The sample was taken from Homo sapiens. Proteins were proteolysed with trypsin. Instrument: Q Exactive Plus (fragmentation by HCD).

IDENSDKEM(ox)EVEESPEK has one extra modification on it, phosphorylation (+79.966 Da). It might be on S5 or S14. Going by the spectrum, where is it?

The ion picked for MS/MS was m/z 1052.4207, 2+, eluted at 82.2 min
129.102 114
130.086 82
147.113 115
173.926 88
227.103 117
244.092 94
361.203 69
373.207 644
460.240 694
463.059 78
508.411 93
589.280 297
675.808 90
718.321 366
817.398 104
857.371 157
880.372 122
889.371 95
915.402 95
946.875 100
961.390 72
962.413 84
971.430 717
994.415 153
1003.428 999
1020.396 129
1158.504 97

y4+ at 460.240, y5+ at 589.280 and y6+ at 718.321: consistent with S5, not with S14. IDENS(ph)DKEM(ox)EVEESPEK, modified at S5.

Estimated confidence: very strong
Peaks accounted for:
147.113 y1+
373.207 y3+
460.240 y4+
589.280 y5+
718.321 y6+
817.398 y7+
675.808 y11++
129.102 y1-H2O+
130.086 y1-NH3+
889.371 y15-H3PO4++
1003.428 p-H3PO4++
227.103 int. PE
244.092 int. EN